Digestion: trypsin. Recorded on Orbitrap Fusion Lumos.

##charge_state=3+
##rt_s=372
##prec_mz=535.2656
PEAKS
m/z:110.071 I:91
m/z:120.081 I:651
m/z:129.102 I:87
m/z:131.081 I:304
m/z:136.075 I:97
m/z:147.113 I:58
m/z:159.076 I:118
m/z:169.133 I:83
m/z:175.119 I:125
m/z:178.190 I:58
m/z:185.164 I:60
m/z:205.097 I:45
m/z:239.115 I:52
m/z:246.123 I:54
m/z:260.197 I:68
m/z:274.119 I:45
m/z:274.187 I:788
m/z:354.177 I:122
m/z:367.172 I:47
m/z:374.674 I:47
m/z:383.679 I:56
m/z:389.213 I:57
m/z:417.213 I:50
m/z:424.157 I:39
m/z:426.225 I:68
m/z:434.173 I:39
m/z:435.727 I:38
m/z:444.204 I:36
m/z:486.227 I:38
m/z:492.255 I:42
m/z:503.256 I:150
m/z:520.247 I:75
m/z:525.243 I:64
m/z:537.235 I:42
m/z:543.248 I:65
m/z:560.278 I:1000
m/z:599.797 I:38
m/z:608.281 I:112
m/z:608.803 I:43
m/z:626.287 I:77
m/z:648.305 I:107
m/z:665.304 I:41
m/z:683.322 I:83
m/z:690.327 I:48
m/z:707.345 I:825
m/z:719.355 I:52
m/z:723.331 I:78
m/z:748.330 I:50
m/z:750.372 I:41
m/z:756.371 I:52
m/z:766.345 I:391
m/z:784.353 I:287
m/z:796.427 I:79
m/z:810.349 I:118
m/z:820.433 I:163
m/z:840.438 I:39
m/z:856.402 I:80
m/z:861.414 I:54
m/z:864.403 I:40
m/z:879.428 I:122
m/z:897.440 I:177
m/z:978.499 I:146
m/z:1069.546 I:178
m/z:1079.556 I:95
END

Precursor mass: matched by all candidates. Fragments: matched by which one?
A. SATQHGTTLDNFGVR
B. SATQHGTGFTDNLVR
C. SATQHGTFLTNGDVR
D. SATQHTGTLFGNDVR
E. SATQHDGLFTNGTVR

Answer: D
Matched b and y ion counts: 12 for A, 8 for B, 10 for C, 15 for D and 6 for E.

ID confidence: 99%
Annotated peaks: 175.119 y1+, 274.187 y2+, 389.213 y3+, 503.256 y4+, 560.278 y5+, 707.345 y6+, 354.177 y6++, 820.433 y7+, 978.499 y9+, 608.803 y11++, 159.076 b2+, 525.243 b5+, 626.287 b6+, 784.353 b8+, 897.440 b9+, 486.227 y4-NH3+, 543.248 y5-NH3+, 599.797 y11-H2O++, 665.304 b7-H2O+, 766.345 b8-H2O+, 383.679 b8-H2O++, 879.428 b9-H2O+, 131.081 a2+, 205.097 int FG, 239.115 int HT, 367.172 int TQH, 110.071 immonium H, 120.081 immonium F